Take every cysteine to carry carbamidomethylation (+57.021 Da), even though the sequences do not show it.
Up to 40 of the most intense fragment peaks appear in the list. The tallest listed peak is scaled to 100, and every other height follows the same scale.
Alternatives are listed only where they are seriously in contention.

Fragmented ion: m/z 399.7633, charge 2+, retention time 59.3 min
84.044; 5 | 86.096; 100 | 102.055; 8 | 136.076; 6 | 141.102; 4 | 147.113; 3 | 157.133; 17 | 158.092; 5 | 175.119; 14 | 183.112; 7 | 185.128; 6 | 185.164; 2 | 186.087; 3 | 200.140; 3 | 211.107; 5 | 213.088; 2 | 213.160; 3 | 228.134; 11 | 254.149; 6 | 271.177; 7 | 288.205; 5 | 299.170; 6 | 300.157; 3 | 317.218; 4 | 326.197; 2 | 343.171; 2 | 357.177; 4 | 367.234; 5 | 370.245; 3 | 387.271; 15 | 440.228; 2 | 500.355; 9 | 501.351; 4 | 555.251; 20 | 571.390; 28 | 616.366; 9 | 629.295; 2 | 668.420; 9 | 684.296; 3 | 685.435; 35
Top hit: INALVLR 99%
Formula: C36H67N11O9
Monoisotopic mass: 797.5123 Da
Explained intensity: 71%
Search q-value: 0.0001
Source protein: RNA-binding protein (Rmet_1700, Q1LMP5)
Position in protein: 74-80
Peak identities: 175.119 (y_1); 288.205 (y_2); 387.271 (y_3); 500.355 (y_4); 571.390 (y_5); 685.435 (y_6); 228.134 (b_2); 299.170 (b_3); 158.092 (y_1-NH3); 370.245 (y_3-NH3); 211.107 (b_2-NH3); 200.140 (a_2); 271.177 (a_3); 157.133 (internal-AL-CO); 185.128 (internal-AL); 185.164 (internal-LV-CO); 186.087 (internal-NA); 213.160 (internal-LV); 86.096 (imm L/I)

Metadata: Derived from Cupriavidus metallidurans CH34. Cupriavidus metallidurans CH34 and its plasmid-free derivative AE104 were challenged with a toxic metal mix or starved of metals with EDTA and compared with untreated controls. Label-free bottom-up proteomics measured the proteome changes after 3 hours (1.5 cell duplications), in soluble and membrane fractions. Conditions of this sample: medium: Tris-buffered mineral salt medium with sodium gluconate. Digestion protease: trypsin. Instrument used: Orbitrap Exploris 480. Fragmentation used: HCD.